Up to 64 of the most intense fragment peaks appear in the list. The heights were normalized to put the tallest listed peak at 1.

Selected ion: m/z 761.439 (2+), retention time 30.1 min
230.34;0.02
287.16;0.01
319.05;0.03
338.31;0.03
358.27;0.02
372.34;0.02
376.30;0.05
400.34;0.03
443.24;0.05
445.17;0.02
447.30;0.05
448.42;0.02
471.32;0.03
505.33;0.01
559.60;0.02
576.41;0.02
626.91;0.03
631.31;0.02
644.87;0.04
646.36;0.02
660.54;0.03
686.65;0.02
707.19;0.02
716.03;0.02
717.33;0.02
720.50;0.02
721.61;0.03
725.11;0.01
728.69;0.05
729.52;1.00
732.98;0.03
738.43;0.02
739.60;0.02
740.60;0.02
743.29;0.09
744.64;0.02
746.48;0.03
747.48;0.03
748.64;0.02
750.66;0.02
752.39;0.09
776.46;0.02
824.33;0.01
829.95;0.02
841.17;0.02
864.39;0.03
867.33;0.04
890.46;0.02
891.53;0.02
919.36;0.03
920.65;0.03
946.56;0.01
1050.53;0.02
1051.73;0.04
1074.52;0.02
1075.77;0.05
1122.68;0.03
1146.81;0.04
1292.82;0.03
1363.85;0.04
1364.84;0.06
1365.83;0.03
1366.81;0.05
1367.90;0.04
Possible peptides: {"(tmt)-AK(ac)M(ox)QASIEK(tmt)": "45%"}
Annotated peaks: y1-H2O (358.27), y1 (376.30), a2 (443.24), b2 (471.32), y2 (505.33), b4-NH3 (729.52), b4 (746.48), p-H2O²⁺ (752.39), y7 (1051.73), b8 (1146.81)

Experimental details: The biological source of the sample is Homo sapiens. Experimental condition: material: cells; health: high grade serous ovarian cancer; extract: acetyl-lysine peptide enrichment (acetylome); multiplexed conditions: cell line pairs (platinum-sensitive and resistant), carboplatin 8 h, 24 h or vehicle, plus bridge channel. Digestion protease: trypsin. The measurements used Orbitrap Fusion as the mass spectrometer and CID for fragmentation. Fragment masses are of low resolution, good to about 0.5 m/z.